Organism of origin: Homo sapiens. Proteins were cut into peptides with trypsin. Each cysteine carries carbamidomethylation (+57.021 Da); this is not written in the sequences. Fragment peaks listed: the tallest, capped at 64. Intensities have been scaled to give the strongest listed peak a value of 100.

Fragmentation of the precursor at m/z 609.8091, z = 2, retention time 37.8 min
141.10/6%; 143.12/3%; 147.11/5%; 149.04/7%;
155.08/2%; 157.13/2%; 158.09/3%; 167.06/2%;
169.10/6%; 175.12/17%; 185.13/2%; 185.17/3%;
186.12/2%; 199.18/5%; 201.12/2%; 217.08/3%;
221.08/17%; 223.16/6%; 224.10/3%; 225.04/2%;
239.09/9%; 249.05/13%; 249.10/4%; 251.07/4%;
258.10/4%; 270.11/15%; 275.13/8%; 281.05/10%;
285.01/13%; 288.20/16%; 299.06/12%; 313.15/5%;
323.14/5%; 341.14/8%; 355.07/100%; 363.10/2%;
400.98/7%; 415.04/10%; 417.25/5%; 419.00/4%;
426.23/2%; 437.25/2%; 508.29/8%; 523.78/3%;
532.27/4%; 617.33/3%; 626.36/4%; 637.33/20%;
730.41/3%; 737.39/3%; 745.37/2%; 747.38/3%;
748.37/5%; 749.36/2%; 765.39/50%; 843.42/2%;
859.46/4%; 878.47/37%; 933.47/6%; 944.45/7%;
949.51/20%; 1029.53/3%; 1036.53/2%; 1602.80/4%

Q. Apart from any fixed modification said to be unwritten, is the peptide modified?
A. Yep: deamidation on N1.

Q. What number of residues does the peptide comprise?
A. Length: 11 residues.

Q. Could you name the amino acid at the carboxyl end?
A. R (arginine).

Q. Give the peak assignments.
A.
765.39,y6
878.47,y7
637.33,y5
949.51,y8
175.12,y1
270.11,b3
508.29,y4
341.14,b4
323.14,b4-18
313.15,a4
748.37,y6-17
523.78,y9^2
1029.53,y9-17
747.38,y6-18
158.09,y1-17
437.25,y3

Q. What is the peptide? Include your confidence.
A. N[+0.9840]GPALQEAYVR, almost certain, 98%

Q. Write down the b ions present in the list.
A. b3 and b4.

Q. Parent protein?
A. Drebrin-like protein (DBNL, Q9UJU6), residues 8 to 18.

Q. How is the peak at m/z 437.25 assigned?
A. Ion y3 is the peak at m/z 437.25: the last 3 residues (YVR), charge 1+.